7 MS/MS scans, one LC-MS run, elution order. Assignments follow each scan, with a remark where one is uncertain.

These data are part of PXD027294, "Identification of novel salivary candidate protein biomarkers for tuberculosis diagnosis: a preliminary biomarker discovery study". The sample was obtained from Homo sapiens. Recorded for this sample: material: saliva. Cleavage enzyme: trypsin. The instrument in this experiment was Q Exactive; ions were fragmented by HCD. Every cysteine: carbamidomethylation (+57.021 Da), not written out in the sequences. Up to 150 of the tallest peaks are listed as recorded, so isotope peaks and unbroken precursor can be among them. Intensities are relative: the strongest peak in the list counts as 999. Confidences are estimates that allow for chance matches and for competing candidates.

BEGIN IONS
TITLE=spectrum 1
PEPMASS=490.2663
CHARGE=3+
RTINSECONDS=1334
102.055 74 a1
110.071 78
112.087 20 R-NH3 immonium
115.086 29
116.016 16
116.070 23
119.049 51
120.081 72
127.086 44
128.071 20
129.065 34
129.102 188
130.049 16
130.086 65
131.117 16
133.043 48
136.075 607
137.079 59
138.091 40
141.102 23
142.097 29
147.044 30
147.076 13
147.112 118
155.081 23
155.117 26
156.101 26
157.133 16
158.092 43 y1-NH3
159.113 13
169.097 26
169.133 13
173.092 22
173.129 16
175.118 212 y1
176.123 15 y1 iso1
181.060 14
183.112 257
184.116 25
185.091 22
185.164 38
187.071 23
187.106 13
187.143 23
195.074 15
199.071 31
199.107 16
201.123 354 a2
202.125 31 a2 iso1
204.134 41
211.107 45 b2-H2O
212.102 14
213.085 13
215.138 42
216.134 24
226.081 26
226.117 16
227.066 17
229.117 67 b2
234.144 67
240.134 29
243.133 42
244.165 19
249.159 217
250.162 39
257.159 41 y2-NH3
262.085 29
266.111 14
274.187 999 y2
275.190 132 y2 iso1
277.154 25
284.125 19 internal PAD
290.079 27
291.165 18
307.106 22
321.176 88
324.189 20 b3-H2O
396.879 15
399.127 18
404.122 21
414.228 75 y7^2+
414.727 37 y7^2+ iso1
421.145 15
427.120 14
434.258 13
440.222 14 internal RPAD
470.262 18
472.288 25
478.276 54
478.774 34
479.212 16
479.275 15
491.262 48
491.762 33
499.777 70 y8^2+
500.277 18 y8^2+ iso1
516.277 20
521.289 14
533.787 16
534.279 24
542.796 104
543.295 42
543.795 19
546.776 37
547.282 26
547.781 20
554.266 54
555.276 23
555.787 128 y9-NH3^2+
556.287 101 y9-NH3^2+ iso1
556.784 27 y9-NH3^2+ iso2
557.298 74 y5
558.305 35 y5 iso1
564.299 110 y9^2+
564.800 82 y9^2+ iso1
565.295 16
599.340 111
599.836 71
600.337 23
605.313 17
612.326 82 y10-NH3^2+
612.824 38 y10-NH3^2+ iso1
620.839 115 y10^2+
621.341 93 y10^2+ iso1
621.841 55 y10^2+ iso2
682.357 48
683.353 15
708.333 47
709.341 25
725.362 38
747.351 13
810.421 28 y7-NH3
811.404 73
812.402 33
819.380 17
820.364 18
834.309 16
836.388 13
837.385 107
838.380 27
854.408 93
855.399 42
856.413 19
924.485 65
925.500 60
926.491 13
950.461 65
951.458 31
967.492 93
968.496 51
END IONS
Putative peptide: EVIEK(carb)NRPADVR
Est. probability: 90%
Calculated monoisotopic mass: 1467.7794 Da | Precursor error: -1.6 ppm | Protein: Phospholipid transfer protein (PLTP, P55058)

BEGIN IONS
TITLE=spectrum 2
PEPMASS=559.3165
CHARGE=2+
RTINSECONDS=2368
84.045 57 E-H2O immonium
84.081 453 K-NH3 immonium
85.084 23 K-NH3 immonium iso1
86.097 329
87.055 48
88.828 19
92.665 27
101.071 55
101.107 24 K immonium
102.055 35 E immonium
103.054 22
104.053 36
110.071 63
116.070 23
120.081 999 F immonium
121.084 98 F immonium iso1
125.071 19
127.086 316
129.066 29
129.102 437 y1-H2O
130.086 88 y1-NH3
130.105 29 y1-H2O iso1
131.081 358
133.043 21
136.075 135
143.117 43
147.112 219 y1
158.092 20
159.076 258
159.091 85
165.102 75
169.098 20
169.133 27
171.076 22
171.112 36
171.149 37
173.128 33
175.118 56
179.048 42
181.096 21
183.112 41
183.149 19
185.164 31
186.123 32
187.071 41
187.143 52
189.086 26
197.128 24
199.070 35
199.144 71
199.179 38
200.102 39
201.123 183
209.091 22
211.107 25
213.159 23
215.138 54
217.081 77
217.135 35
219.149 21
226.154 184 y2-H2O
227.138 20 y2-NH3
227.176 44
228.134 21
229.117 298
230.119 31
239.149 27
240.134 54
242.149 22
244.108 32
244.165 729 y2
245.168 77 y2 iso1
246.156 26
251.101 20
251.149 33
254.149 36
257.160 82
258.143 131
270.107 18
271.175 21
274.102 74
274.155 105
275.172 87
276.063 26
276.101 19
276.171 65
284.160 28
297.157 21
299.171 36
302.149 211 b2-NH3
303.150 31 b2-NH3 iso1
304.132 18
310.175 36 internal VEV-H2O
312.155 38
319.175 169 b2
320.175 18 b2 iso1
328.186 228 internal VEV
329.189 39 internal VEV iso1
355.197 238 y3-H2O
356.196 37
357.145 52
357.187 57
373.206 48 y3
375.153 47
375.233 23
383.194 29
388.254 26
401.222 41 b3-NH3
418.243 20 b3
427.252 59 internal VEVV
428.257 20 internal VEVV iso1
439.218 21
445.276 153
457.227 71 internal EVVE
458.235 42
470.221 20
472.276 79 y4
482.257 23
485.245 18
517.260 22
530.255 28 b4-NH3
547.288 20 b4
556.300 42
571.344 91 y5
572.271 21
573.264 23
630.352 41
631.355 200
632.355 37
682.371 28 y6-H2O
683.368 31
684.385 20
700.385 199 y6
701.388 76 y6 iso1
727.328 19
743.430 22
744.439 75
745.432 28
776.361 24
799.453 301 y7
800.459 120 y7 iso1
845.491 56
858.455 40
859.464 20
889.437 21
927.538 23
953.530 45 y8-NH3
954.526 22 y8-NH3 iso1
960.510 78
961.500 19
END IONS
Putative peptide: FK(carb)VEVVEPK
Est. probability: 80%
Alternative assignments: (carb)-FKVEVVEPK (10%)
The site of the modification is ambiguous.
Protein: Alpha-2-macroglobulin-like protein 1 (A2ML1, A8K2U0)

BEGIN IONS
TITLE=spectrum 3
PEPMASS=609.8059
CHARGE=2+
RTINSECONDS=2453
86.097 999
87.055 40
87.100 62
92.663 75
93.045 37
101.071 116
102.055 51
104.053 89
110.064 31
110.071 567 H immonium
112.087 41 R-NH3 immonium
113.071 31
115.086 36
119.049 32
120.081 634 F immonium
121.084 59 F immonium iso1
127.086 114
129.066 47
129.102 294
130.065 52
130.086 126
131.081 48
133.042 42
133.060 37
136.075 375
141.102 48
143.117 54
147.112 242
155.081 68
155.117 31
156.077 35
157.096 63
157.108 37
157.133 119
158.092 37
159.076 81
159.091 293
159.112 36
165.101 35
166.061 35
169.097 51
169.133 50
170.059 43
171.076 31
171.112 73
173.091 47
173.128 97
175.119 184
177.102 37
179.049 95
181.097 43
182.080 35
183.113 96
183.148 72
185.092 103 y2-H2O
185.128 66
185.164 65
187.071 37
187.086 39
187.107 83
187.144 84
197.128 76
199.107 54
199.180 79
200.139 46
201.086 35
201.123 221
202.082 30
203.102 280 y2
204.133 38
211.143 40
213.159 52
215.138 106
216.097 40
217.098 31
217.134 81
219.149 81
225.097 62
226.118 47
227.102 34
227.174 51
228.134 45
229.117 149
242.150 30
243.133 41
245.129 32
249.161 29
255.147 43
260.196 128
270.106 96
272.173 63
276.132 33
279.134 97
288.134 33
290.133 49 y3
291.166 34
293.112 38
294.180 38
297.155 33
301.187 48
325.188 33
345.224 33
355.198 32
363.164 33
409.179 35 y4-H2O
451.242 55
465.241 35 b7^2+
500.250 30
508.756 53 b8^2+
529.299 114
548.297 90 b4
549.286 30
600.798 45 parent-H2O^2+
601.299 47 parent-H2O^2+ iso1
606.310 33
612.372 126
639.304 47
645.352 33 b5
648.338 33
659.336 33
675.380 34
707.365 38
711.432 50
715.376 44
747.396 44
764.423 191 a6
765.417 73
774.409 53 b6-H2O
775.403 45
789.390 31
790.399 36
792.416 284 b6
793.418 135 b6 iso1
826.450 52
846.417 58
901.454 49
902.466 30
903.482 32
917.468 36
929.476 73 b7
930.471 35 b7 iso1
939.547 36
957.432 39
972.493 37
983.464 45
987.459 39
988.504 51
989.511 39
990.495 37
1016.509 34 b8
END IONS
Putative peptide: RPFFPFHSPS
Est. probability: 25%

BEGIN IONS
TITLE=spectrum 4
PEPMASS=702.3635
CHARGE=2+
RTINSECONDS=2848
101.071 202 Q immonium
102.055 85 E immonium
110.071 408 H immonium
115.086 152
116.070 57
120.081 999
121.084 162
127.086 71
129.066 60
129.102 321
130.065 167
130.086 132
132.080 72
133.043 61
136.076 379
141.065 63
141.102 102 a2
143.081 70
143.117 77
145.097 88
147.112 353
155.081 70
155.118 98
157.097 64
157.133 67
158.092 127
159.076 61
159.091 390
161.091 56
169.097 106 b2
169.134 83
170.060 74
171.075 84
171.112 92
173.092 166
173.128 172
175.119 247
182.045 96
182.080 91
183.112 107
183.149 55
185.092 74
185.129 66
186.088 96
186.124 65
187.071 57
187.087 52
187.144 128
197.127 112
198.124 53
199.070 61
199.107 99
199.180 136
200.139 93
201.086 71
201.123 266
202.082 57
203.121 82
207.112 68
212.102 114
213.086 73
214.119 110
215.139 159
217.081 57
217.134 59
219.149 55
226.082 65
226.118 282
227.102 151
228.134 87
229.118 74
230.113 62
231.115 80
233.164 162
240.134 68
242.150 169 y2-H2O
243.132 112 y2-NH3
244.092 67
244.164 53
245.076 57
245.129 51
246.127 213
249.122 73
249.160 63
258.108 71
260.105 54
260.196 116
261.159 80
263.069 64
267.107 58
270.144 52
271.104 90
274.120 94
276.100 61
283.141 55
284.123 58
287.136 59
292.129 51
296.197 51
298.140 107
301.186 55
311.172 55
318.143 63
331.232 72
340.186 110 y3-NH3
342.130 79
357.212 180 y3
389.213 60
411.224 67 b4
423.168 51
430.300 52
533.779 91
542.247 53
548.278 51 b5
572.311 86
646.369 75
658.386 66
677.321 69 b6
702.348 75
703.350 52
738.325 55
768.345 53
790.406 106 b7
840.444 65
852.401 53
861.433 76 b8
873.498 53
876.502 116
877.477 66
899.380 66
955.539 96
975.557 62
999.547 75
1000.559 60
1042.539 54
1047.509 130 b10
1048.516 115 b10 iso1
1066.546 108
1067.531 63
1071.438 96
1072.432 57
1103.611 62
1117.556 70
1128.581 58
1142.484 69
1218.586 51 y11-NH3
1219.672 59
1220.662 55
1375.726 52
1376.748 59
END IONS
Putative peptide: APLEHELAGEPQL
Est. probability: 70%

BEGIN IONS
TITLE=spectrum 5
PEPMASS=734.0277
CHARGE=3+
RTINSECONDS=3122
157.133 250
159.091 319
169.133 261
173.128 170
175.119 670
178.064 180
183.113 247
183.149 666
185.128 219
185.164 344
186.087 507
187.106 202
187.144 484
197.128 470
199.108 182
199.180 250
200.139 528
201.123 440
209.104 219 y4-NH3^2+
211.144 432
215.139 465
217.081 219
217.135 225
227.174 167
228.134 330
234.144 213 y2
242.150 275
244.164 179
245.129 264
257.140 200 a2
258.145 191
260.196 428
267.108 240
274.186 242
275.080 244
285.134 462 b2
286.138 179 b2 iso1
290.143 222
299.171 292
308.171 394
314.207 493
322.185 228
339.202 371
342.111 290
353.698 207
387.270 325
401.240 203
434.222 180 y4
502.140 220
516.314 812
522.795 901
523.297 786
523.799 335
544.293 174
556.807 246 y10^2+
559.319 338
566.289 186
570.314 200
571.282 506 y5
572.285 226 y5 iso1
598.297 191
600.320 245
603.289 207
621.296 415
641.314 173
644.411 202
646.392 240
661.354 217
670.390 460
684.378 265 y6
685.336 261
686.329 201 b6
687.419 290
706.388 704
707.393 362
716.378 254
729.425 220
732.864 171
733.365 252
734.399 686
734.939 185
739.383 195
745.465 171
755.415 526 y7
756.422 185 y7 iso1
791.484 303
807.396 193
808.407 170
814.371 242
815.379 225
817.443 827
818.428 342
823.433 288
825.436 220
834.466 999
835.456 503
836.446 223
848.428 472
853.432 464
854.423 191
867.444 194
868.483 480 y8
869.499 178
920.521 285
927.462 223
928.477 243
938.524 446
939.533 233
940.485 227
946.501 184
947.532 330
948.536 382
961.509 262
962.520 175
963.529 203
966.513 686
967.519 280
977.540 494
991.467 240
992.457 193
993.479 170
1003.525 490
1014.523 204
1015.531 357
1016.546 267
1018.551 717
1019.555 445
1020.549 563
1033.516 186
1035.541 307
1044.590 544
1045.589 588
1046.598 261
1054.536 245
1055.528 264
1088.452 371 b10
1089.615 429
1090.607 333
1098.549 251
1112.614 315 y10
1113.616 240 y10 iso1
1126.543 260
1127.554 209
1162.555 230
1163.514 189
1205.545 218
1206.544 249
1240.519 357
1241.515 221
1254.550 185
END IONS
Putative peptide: HFSISNSAEDPFIAIHAESK
Est. probability: 75%

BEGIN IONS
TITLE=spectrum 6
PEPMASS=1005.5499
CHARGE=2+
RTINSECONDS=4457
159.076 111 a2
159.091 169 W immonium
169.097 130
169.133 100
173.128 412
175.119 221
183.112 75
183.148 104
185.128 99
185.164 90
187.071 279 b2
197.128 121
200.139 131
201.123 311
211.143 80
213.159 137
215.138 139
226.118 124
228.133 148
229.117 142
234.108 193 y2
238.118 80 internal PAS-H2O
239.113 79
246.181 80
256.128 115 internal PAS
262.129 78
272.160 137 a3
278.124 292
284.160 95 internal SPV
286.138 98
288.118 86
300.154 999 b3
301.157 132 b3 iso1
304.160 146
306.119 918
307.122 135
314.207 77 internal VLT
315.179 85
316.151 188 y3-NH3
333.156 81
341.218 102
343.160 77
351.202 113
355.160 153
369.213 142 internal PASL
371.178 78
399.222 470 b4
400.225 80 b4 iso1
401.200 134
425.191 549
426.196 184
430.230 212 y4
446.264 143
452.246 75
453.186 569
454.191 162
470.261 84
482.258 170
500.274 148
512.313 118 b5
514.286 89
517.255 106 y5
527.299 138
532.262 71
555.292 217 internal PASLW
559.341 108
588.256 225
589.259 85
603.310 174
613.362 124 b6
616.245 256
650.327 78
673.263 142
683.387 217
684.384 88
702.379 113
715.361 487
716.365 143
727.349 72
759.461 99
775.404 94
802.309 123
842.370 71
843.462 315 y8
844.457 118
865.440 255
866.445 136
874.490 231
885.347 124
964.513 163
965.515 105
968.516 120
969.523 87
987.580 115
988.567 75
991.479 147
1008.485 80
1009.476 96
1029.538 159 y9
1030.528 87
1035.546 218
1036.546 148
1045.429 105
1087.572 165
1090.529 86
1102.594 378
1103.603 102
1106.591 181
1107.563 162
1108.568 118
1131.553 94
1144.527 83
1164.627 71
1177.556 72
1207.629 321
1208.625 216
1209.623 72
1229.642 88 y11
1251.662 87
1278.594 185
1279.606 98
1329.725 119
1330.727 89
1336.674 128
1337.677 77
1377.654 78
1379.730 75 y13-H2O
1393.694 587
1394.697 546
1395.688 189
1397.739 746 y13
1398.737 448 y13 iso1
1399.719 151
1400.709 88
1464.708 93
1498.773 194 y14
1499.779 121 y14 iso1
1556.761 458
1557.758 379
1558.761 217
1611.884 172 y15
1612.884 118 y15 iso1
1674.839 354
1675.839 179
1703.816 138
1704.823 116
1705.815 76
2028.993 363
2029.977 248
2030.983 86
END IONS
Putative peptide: DALVLTPASLWK(me)PSSPVSQ
Est. probability: 25%

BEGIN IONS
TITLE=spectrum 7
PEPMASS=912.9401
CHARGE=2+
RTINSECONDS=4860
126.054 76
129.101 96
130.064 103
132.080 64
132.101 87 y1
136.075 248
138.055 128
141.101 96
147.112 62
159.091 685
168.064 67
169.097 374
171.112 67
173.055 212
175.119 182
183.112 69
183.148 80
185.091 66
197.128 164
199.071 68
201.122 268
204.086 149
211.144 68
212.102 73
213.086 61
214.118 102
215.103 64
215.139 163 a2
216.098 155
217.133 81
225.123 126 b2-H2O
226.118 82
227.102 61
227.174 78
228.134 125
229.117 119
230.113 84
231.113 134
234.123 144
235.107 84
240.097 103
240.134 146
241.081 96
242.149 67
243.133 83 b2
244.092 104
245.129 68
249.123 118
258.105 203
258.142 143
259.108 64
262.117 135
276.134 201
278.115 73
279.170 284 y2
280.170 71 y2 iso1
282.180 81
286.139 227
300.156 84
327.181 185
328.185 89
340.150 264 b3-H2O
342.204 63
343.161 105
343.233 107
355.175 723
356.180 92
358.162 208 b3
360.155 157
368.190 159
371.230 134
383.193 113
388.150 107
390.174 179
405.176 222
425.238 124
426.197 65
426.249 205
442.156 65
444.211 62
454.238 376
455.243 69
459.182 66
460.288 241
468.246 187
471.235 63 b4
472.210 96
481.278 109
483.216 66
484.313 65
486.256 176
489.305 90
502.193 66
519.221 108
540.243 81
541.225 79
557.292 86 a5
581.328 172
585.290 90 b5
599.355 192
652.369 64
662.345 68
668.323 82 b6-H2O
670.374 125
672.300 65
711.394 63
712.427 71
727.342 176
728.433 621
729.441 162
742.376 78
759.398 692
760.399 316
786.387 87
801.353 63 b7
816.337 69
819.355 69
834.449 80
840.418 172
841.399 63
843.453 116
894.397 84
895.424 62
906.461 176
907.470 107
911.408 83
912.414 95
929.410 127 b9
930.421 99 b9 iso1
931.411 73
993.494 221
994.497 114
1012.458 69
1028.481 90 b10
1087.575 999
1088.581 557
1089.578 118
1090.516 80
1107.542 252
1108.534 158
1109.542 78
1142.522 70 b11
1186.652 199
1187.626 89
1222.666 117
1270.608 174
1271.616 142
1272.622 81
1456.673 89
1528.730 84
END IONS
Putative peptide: ELDINTDGAVNFQEFL
Est. probability: 90%
Calculated monoisotopic mass: 1823.8578 Da | Precursor error: +4.3 ppm | Protein: Protein S100-A8 (S100A8, P05109)